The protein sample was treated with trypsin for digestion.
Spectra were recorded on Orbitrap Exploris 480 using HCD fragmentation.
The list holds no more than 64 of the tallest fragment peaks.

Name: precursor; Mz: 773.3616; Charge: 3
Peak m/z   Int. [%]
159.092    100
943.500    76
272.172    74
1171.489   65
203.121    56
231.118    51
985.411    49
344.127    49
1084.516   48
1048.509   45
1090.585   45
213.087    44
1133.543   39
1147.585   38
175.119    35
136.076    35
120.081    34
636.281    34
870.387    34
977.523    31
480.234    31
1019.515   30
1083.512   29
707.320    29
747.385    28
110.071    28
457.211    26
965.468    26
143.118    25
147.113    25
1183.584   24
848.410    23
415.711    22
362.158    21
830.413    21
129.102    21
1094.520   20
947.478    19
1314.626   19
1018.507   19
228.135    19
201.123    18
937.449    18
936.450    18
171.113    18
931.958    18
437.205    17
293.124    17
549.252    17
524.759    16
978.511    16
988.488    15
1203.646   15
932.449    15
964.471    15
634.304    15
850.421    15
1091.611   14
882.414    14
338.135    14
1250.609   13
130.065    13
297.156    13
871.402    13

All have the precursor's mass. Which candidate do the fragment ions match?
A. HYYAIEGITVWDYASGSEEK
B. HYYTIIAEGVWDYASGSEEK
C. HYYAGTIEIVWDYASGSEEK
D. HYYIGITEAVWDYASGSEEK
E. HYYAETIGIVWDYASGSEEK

HYYIGITEAVWDYASGSEEK, labeled D. Compare the matched b and y ions: 11 for A, 10 for B, 10 for C, 13 for D and 10 for E.

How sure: near certain
Matched peaks:
110.071 H immonium
129.102 y1-H2O
136.076 Y immonium
147.113 y1
159.092 W immonium
415.711 b7-H2O(2+)
480.234 b8-H2O(2+)
524.759 b9(2+)
549.252 y5
634.304 b5
636.281 y6
707.320 y7
747.385 b6
830.413 b7-H2O
870.387 y8
871.402 y16(2+)
985.411 y9
1048.509 b9
1147.585 b10
1171.489 y10